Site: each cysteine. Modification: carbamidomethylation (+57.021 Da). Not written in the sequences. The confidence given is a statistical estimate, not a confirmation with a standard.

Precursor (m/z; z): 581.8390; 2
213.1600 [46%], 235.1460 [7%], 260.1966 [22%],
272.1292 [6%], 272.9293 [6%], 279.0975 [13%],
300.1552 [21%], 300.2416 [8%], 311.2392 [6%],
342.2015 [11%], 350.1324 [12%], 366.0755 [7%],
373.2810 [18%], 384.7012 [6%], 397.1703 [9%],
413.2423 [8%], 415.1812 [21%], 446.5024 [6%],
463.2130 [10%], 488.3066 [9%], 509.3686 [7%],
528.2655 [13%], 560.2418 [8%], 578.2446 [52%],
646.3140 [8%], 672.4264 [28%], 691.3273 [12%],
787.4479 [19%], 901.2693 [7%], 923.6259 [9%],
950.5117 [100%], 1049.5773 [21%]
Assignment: IVYDALDIIK
Confidence: almost certain, 99%
Calculated monoisotopic mass: 1161.6645 Da | Precursor mass error: -0.9 ppm | Intensity explained: 64% | Backbone bonds with an ion: 7 of 9 | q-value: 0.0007 | Protein match: Small ribosomal subunit protein uS7 (rpsG, B1XI65) | Residues whose order the peaks leave open: A5-L6, I9-K10
Assignments: b2 213.1600 | y2 260.1966 | int. YD 279.0975 | int. DAL 300.1552 | int. LDI 342.2015 | int. YDA 350.1324 | y3 373.2810 | int. DALD 415.1812 | y4 488.3066 | y6 672.4264 | y7 787.4479 | y8 950.5117 | y9 1049.5773

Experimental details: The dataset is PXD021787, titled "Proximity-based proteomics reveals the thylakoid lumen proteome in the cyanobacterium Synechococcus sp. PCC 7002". Species in the dataset: Synechococcus sp. and Picosynechococcus sp. PCC 7002. Recorded for this sample: strain: PCC 7002; material: cells; medium: A+ medium, 37 °C, continuous light; treatment: biotin-phenol 2.5 mM 30 min then H2O2 10 mM 1 min (APEX2 labelling); extract: streptavidin enrichment of biotinylated proteins, on-bead trypsin digest. The proteins had been digested by trypsin. Instrument of acquisition: Q Exactive HF-X. The software merged each recognised isotope cluster into one peak at charge 1.